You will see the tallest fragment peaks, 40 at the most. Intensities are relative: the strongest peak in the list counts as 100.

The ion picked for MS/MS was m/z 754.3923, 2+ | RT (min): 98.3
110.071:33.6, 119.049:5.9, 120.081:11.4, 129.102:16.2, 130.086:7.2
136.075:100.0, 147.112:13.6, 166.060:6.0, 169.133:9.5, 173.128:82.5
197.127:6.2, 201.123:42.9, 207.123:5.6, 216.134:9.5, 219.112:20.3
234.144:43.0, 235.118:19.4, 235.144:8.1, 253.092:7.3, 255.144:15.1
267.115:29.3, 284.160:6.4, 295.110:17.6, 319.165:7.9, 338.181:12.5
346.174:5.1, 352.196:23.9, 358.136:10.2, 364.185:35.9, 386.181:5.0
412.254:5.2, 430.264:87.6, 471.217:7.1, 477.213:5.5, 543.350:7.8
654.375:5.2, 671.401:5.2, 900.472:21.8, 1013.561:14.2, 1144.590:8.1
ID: SIYMLNDQLPVSK
Match confidence: confident, 99%
PTMs: none
Precursor error: -3.4 ppm
Explained intensity: 77%
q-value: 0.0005
Neutral mass: 1506.770 Da
Explained peaks: y1-H2O (129.102), y1-NH3 (130.086), Imm-Y (136.075), y1 (147.112), PV-CO internal (169.133), a2 (173.128), PV internal (197.127), b2 (201.123), y2-H2O (216.134), y2 (234.144), YM-CO internal (267.115), PVS internal (284.160), YM internal (295.110), b3-H2O (346.174), NDQ internal (358.136), b3 (364.185), y4-H2O (412.254), y4 (430.264), LNDQ internal (471.217), b4-H2O (477.213), y5 (543.350), y6-NH3 (654.375), y6 (671.401), y8 (900.472), y9 (1013.561), y10 (1144.590)

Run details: Digestion protease: trypsin. Fragment spectra were generated by HCD and measured on Q Exactive.